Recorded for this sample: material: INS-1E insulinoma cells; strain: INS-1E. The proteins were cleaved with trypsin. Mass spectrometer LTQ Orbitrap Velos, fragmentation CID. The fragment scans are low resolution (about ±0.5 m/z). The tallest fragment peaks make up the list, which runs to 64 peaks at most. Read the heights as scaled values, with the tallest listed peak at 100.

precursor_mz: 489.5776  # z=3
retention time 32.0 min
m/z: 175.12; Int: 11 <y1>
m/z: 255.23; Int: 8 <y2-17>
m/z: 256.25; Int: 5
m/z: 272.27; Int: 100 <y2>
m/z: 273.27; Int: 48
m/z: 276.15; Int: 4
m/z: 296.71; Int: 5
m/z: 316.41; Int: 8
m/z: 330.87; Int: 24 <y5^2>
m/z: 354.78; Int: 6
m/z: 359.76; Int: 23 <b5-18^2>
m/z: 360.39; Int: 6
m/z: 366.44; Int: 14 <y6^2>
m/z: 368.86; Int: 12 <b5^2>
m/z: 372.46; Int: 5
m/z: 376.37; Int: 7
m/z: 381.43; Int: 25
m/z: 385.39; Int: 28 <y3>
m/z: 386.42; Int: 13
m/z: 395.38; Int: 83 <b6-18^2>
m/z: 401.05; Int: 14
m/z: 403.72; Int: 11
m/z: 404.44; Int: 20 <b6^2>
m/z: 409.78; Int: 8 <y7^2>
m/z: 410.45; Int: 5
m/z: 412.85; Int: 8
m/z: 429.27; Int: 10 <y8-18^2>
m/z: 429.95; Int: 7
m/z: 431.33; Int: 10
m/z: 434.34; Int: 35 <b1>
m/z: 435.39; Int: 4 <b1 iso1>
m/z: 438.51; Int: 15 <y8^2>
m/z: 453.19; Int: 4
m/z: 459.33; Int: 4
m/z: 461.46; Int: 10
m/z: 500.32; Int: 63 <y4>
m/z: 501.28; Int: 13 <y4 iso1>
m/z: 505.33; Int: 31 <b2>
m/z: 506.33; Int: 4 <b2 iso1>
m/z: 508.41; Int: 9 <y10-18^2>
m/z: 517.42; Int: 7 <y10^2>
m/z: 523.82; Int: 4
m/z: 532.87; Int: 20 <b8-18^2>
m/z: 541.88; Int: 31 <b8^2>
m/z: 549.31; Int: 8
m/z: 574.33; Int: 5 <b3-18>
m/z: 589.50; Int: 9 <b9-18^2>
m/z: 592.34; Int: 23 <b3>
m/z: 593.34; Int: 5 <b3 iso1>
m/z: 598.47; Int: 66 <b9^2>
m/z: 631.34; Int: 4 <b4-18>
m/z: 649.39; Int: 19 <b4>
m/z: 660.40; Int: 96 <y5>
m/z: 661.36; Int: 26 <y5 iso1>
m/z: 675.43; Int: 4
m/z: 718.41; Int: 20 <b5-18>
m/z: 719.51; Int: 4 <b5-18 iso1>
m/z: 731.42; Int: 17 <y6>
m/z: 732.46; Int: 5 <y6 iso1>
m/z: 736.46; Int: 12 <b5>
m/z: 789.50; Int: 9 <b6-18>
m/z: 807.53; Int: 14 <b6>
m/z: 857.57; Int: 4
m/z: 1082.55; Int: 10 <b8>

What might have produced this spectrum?
  [+304.2054]-EASGSAC[+57.0215]DLPR: high

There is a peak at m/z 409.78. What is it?
m/z 409.78 is due to y7^2, that is, the last 7 residues (SACDLPR), charge 2+.

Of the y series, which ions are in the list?
y1, y2, y3, y4, y5, y6, y7, y8 and y10.

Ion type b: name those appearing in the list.
b1, b2, b3, b4, b5, b6, b8 and b9.